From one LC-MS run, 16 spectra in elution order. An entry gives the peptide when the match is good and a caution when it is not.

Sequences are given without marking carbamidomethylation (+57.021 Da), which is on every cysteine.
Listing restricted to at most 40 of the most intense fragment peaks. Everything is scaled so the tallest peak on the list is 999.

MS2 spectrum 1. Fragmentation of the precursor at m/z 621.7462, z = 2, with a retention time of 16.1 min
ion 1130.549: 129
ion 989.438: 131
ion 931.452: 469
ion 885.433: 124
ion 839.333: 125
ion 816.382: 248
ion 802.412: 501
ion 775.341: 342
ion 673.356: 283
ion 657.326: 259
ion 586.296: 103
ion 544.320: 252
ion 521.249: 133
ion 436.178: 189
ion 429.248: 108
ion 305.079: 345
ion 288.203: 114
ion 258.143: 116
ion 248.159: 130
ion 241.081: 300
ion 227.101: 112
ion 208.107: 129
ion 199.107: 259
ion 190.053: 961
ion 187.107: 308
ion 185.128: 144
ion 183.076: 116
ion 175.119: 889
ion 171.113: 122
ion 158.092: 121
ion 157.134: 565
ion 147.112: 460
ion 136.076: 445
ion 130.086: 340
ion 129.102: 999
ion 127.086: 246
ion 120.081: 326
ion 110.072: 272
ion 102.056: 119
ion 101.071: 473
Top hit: (ac)-M(ox)DVAM(ox)DEETK
Confidence: almost certain
Theoretical neutral mass: 1241.4792 Da | Precursor mass error: -1.1 ppm | Stretches of unproven order: V3-E8
What each peak is:
102.056	immonium E
129.102	y1-H2O
130.086	y1-NH3
147.112	y1
190.053	b1
241.081	b2-CH4SO
248.159	y2
305.079	b2
775.341	y7-CH4SO
989.438	y9-CH4SO

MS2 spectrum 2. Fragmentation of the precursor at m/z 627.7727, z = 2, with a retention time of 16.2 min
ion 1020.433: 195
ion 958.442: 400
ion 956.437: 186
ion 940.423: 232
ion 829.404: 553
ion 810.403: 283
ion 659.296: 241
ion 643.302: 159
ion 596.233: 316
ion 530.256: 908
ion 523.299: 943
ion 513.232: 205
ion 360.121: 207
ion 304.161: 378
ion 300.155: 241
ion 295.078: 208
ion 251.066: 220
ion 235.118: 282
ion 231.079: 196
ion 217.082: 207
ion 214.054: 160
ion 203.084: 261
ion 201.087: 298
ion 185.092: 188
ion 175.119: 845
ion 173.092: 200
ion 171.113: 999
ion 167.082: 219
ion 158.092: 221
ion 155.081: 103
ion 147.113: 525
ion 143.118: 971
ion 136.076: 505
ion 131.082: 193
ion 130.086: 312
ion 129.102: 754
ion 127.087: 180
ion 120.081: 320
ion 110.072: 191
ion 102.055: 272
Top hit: VAETM(ox)M(ox)YSYK
Confidence: highly likely
Theoretical neutral mass: 1253.5308 Da | Precursor mass error: +0.0 ppm | Stretches of unproven order: V1-A2, T4-Y9
What each peak is:
102.055	immonium E
129.102	y1-H2O
130.086	y1-NH3
136.076	immonium Y
143.118	a2
147.113	y1
171.113	b2
300.155	b3
1020.433	y8-CH4SO
Likely interfering peptide: M(ox)M(ox)EGLEPEER, charge 2, m/z 626.76; its peaks: y1 175.119, b2 295.078, y2 304.161, y4 530.256, y5 659.296, y7 829.404, y8 958.442

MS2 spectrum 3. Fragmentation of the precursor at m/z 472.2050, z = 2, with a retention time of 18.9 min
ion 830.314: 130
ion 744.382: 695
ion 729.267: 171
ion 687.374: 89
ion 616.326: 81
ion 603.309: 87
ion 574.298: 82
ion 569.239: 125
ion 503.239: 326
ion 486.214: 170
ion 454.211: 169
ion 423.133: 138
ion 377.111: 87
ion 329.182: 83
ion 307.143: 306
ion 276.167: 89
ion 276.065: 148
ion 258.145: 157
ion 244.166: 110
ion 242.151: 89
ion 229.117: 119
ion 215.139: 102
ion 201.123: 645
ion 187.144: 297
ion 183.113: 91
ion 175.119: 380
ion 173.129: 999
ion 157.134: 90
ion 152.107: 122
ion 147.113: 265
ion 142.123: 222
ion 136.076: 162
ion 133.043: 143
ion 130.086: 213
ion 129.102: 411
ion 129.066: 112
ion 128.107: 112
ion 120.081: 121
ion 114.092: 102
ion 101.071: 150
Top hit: LTCDFCK
Confidence: almost certain
Theoretical neutral mass: 942.3939 Da | Precursor mass error: +1.6 ppm | Stretches of unproven order: none
What each peak is:
120.081	immonium F
129.102	y1-H2O
130.086	y1-NH3
133.043	immonium C(cam)
147.113	y1
187.144	a2
215.139	b2
307.143	y2
377.111	int TCD
423.133	int CDF
454.211	y3
569.239	y4
729.267	y5
830.314	y6

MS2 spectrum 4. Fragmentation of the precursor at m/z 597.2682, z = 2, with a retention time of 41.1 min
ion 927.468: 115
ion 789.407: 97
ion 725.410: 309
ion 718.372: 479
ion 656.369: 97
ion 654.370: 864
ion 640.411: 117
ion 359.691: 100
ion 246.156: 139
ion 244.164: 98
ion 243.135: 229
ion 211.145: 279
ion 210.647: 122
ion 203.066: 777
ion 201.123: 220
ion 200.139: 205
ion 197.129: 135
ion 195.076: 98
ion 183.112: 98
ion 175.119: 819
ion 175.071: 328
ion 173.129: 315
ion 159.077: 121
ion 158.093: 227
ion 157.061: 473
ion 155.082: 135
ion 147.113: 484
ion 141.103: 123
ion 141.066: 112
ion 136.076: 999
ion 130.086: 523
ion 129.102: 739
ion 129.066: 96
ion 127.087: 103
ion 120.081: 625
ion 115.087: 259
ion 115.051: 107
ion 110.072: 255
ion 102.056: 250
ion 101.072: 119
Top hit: SDSDAPLM(ox)WR
Confidence: highly likely
Theoretical neutral mass: 1192.5183 Da | Precursor mass error: +3.0 ppm | Stretches of unproven order: S1-D2, S3-D4, P6-W9
What each peak is:
158.093	y1-NH3
175.071	a2
175.119	y1
203.066	b2
359.691	y5^2+
654.370	y5-CH4SO
718.372	y5
725.410	y6-CH4SO
789.407	y6
927.468	y8-CH4SO

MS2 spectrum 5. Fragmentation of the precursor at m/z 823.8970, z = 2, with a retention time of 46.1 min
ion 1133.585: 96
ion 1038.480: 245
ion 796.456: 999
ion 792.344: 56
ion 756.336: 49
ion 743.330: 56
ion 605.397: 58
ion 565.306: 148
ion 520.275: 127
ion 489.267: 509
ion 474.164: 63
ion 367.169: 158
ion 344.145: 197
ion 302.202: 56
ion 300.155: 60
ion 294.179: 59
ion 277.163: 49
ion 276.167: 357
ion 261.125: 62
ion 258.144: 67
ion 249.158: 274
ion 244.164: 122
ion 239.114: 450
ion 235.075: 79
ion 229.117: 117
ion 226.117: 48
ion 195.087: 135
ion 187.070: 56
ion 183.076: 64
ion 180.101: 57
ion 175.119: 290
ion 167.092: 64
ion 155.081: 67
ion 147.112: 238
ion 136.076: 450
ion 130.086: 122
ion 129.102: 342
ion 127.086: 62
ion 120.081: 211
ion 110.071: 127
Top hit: THQFGWEAESVVEK
Confidence: about even
What each peak is:
110.071	immonium H
120.081	immonium F
129.102	y1-H2O
130.086	y1-NH3
147.112	y1
239.114	b2
258.144	y2-H2O
367.169	b3

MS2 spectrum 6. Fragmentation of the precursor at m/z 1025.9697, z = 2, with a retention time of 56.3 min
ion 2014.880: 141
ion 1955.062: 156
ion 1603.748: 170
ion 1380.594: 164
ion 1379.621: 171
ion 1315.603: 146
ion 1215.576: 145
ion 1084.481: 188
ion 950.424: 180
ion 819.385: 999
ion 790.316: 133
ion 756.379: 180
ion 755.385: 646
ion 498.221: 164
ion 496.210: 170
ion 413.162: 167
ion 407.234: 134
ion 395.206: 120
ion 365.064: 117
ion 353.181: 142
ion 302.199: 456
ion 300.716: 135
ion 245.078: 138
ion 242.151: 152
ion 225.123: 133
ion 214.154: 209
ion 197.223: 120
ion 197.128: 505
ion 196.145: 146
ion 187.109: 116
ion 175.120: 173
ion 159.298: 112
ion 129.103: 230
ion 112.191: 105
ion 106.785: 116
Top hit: QLEDSVTDNVMPAEDM(ox)IK
Confidence: highly likely
Theoretical neutral mass: 2049.9235 Da | Precursor mass error: +0.7 ppm | Stretches of unproven order: Q1-L2, E3-V6, T7-V10, P12-D15, M16-K18
What each peak is:
129.103	y1-H2O
214.154	a2
225.123	b2-NH3
242.151	b2
353.181	b3-H2O
407.234	y3
819.385	y7
950.424	y8
1084.481	b10-NH3
1379.621	y12

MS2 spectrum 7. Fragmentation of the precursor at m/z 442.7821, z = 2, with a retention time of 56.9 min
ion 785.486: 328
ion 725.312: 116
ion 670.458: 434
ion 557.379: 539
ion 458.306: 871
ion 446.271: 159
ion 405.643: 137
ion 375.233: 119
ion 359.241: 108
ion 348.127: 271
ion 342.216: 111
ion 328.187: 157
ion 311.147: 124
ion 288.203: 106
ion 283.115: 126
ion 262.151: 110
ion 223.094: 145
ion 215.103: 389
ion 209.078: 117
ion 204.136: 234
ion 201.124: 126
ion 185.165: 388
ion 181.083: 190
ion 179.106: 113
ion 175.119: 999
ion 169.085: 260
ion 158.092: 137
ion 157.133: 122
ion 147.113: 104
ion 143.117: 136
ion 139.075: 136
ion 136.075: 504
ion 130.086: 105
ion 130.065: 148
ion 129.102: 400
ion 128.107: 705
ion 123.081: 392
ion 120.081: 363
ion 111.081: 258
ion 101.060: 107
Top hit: VDLVVLAR
Confidence: almost certain
Theoretical neutral mass: 883.5491 Da | Precursor mass error: +0.6 ppm | Stretches of unproven order: L6-A7
What each peak is:
158.092	y1-NH3
175.119	y1
215.103	b2
328.187	b3
342.216	y3-NH3
359.241	y3
458.306	y4
557.379	y5
670.458	y6
785.486	y7

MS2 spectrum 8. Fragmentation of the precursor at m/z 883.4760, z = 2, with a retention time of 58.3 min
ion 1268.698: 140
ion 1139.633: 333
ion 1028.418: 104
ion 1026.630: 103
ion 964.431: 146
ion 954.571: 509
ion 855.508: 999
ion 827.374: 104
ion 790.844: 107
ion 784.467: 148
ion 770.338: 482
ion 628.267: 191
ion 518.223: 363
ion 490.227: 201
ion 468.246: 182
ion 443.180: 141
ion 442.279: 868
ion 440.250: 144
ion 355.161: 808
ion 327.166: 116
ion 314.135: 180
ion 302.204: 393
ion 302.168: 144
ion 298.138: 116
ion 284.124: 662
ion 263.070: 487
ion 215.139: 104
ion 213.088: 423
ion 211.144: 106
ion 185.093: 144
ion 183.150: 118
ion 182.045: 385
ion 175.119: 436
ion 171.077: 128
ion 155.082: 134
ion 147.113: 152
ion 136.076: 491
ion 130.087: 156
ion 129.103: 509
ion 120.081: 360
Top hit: LAPDTENAVATQIPLGR
Confidence: highly likely
Theoretical neutral mass: 1764.9370 Da | Precursor mass error: +0.2 ppm | Stretches of unproven order: L1-T5, E6-A8, T11-I13, P14-G16
What each peak is:
175.119	y1
284.124	int APD
314.135	int PDT
440.250	int TQIP
442.279	y4
443.180	int PDTE
784.467	y7
855.508	y8
954.571	y9
1268.698	y12

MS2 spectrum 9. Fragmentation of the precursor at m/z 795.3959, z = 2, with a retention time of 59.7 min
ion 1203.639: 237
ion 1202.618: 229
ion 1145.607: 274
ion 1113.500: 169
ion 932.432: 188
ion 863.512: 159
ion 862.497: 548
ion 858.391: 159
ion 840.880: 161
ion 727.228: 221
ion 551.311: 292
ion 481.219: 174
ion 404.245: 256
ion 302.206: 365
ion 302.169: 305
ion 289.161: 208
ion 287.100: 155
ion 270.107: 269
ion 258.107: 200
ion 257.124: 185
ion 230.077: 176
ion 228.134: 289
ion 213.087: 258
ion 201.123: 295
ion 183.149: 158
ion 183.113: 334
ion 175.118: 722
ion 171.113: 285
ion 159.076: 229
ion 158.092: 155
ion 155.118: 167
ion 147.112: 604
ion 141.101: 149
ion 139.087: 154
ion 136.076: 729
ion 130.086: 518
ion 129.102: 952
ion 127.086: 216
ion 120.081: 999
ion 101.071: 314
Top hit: GGDSAGPDAPTIFASVK
Confidence: highly likely
Theoretical neutral mass: 1588.7733 Da | Precursor mass error: +2.5 ppm | Stretches of unproven order: G1-D3, S4-A5, P7-A9, P10-I12, A14-V16
What each peak is:
120.081	immonium F
129.102	y1-H2O
130.086	y1-NH3
147.112	y1
230.077	b3
270.107	int GPD
404.245	y4
551.311	y5
862.497	y8
1145.607	y11
1202.618	y12

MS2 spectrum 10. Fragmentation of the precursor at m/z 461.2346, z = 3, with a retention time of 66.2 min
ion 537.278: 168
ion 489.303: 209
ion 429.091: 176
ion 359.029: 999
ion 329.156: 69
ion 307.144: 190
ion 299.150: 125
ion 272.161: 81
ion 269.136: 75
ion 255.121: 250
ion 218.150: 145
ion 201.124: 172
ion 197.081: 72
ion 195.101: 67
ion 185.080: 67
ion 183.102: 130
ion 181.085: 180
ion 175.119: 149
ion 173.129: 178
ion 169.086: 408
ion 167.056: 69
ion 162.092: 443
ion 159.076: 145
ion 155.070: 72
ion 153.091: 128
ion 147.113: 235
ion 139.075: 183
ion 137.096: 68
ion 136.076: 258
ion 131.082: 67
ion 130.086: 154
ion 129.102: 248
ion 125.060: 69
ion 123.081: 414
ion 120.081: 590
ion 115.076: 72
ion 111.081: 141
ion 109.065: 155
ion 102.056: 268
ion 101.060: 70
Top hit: GTETFEDISALAK
Confidence: highly likely
Theoretical neutral mass: 1380.6773 Da | Precursor mass error: +3.4 ppm | Stretches of unproven order: G1-T2, E3-I8, S9-L11
What each peak is:
102.056	immonium E
120.081	immonium F
129.102	y1-H2O
130.086	y1-NH3
131.082	a2
147.113	y1
159.076	b2
201.124	y2-NH3
218.150	y2
272.161	int ISA
489.303	y5

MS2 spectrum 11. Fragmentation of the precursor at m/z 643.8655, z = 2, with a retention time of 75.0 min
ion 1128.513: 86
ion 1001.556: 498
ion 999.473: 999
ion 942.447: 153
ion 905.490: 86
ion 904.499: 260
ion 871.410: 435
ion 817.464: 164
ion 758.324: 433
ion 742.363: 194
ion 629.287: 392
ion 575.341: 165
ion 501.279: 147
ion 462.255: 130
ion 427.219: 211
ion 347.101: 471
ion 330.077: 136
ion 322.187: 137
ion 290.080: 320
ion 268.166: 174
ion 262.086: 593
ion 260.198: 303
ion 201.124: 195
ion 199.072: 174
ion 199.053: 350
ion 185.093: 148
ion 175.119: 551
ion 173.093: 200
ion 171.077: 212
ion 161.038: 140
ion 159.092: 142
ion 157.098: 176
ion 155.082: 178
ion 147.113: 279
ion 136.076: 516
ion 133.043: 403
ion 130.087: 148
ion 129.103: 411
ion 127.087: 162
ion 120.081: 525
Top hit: ATIPSLELSDLK
Confidence: almost certain
Theoretical neutral mass: 1285.7129 Da | Precursor mass error: +2.7 ppm | Stretches of unproven order: A1-T2, L6-E7, S9-D10
What each peak is:
129.103	y1-H2O
130.087	y1-NH3
147.113	y1
155.082	b2-H2O
173.093	b2
260.198	y2
268.166	b3-H2O
427.219	int PSLE
462.255	y4
501.279	y9^2+
575.341	y5
817.464	y7
904.499	y8
1001.556	y9

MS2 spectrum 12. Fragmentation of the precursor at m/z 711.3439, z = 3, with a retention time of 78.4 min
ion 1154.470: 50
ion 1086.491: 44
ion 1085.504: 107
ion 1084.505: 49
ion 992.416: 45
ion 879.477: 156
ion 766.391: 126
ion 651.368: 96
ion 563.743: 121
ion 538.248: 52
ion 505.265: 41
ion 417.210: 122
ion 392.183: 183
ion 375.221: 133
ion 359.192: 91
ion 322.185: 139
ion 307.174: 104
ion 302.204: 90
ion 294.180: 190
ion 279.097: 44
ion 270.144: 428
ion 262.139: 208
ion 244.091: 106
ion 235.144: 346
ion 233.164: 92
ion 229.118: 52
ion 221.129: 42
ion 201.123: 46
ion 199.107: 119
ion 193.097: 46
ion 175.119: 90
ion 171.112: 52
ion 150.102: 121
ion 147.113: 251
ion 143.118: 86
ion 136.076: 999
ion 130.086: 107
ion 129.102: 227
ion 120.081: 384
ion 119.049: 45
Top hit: KKDDETGCGYVIDYILDK
Confidence: highly likely
Theoretical neutral mass: 2131.0143 Da | Precursor mass error: -2.1 ppm | Stretches of unproven order: D3-Y10, Y14-I15
What each peak is:
129.102	b2^2+
130.086	y1-NH3
136.076	immonium Y
147.113	y1
201.123	int ID-CO
229.118	int ID
262.139	y2
279.097	int DY
375.221	y3
505.265	int IDYI
651.368	y5
766.391	y6
879.477	y7
1154.470	b10

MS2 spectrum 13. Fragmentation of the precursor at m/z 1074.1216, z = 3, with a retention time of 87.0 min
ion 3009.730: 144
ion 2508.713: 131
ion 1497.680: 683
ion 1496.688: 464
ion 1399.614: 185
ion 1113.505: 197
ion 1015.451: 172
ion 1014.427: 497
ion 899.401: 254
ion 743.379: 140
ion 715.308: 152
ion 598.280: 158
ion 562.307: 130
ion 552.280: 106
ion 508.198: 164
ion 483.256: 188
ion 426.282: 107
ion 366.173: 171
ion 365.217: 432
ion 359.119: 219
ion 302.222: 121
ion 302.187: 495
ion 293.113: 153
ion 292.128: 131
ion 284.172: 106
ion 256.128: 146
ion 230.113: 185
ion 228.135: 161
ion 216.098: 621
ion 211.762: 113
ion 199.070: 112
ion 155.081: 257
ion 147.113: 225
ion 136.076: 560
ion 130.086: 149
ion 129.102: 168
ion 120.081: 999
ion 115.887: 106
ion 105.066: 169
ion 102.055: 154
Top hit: SQYEAGYYENDEFQPGTQVDFEEEFAK
Confidence: highly likely
Theoretical neutral mass: 3219.3469 Da | Precursor mass error: -1.2 ppm | Stretches of unproven order: S1-Q2, Y3-E4, A5-Q14, G16-Q18, F21-E24, F25-A26
What each peak is:
102.055	immonium E
120.081	immonium F
129.102	y1-H2O
130.086	y1-NH3
136.076	immonium Y
147.113	y1
155.081	int PG
199.070	b2-NH3
216.098	b2
228.135	int QV
230.113	int TQ
256.128	int PGT
292.128	int QY
293.113	int YE
359.119	int END
365.217	y3
483.256	int PGTQV
508.198	b4
598.280	int PGTQVD
899.401	y7
1014.427	y8
1113.505	y9
1399.614	y12
1496.688	y13
1497.680	y13 iso1

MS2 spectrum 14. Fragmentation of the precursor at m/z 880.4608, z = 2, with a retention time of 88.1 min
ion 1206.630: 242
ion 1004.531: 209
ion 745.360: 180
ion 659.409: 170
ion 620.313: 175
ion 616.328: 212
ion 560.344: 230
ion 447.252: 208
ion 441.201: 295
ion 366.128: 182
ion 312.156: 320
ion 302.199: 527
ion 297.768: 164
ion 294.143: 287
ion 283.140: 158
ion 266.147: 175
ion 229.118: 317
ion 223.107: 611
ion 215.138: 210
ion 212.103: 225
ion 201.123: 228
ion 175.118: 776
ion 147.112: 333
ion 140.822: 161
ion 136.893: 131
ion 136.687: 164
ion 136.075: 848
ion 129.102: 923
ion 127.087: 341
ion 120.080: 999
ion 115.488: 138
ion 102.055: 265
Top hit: (pyro)-QTVEIDGDFLVLDGKK
Confidence: highly likely
Theoretical neutral mass: 1758.9040 Da | Precursor mass error: +1.7 ppm | Stretches of unproven order: Q1-V3, D6-L10, D13-K15
What each peak is:
102.055	immonium E
120.080	immonium F
129.102	y1-H2O
147.112	y1
294.143	b3-H2O
312.156	b3
441.201	b4
447.252	y4
560.344	y5
659.409	y6
1206.630	y11

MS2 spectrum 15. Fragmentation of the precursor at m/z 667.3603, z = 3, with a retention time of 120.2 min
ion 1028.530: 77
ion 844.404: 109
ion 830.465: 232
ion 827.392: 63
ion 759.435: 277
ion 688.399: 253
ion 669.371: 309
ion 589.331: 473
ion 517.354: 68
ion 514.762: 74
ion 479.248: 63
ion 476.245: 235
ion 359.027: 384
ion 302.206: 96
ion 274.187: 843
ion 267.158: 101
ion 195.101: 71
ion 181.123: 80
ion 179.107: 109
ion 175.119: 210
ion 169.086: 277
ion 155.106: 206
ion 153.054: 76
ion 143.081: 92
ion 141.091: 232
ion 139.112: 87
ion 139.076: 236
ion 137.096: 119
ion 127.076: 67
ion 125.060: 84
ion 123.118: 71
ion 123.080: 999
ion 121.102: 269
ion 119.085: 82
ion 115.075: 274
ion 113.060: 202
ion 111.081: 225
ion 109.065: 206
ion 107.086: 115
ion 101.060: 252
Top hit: LGTSDLQELAAAAAVISDVR
Confidence: highly likely
Theoretical neutral mass: 1999.0586 Da | Precursor mass error: +0.2 ppm | Stretches of unproven order: L1-E8, L9-A10, S17-D18
What each peak is:
175.119	y1
274.187	y2
476.245	y4
589.331	y5
688.399	y6
759.435	y7
830.465	y8
844.404	b8
1028.530	b10

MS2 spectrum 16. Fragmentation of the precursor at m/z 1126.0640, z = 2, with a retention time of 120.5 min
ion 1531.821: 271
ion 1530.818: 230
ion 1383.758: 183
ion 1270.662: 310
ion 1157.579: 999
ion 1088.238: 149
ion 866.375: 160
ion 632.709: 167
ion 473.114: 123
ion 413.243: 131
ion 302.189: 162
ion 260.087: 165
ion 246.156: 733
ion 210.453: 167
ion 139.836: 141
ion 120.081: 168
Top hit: SGDFAGSVFLLPIVSAEEADAR
Confidence: highly likely
Theoretical neutral mass: 2250.1168 Da | Precursor mass error: -1.5 ppm | Stretches of unproven order: S1-D3, F4-V8, P12-D20, A21-R22
What each peak is:
120.081	immonium F
246.156	y2
260.087	b3
1157.579	y11
1270.662	y12
1383.758	y13
1530.818	y14
1531.821	y14 iso1

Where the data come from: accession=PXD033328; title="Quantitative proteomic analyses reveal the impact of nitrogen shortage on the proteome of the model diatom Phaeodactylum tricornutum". This sample is of Phaeodactylum tricornutum origin. Sample details: strain: Pt1 CCMP2561; material: cells; time: 7 days. Proteins were cut into peptides with trypsin. The spectra come from Q Exactive HF, and fragmentation was by HCD.